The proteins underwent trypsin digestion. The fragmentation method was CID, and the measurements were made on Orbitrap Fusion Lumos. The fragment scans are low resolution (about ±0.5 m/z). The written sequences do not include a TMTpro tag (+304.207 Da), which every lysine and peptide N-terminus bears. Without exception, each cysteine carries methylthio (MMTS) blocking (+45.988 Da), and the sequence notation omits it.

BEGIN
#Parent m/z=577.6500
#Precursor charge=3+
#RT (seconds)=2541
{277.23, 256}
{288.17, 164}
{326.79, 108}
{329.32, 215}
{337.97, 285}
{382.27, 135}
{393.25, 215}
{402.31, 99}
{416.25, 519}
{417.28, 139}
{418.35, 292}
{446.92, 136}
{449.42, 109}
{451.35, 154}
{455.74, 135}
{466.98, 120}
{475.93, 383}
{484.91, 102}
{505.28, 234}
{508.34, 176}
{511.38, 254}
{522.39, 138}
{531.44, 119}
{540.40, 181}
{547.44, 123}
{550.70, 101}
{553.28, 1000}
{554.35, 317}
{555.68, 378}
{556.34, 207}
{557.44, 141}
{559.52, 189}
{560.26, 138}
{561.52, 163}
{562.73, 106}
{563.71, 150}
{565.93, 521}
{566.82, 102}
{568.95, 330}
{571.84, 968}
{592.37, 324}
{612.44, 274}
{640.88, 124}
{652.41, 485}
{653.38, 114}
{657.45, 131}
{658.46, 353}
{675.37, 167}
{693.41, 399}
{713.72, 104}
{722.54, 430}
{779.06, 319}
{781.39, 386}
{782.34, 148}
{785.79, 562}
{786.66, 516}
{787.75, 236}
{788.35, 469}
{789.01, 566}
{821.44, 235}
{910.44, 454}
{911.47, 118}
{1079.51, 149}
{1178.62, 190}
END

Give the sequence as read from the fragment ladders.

Precursor: m/z 577.6500; charge: 3+; neutral mass: 1729.928 Da.

The y-ion series, read from the C-terminus, with a start of 19.018 (water plus a proton):
y2 288.17: +269.15 = a gap consistent with L/I + R
y3 416.25: +128.08 = Q
y4 553.28: +137.03 = H
y5 652.41: +99.13 = V
y6 781.39: +128.98 = E
y7 910.44: +129.05 = E
Between the last y ion and the whole peptide (MH+): 820.50 = an open gap

Series: b; read from: N-terminus; start: a proton (1.007):
b1 418.35: +417.34 = L/I with the terminal +304.21
b2 505.28: +86.93 = S
b3 592.37: +87.09 = S
b4 693.41: +101.04 = T
b5 821.44: +128.03 = Q
b7 1079.51: +258.07 = perhaps E + E
b8 1178.62: +99.11 = V

Reading, N- to C-terminus: LSSTQEEVHQ[269.15] (unresolved stretches are given as masses). I and L are not distinguished.

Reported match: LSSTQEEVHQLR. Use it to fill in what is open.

Gap 269.15 -> LR (269.185)
Total: 1729.928 Da calculated, 1729.928 Da from the precursor.

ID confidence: 99%
Assigned peaks: [(277.23, "y4++"), (288.17, "y2+"), (326.79, "y5++"), (416.25, "y3+"), (417.28, "y3+ M+1"), (418.35, "b1+"), (446.92, "y7-H2O++"), (455.74, "y7++"), (466.98, "b6-H2O++"), (475.93, "b6++"), (505.28, "b2+"), (531.44, "b7-H2O++"), (540.40, "b7++"), (553.28, "y4+"), (554.35, "y4+ M+1"), (571.84, "precursor-H2O+++"), (592.37, "b3+"), (652.41, "y5+"), (653.38, "y5+ M+1"), (657.45, "y11++"), (658.46, "b9++"), (675.37, "b4-H2O+"), (693.41, "b4+"), (722.54, "b10++"), (779.06, "b11++"), (781.39, "y6+"), (782.34, "y6+ M+1"), (821.44, "b5+"), (910.44, "y7+"), (911.47, "y7+ M+1"), (1079.51, "b7+"), (1178.62, "b8+")]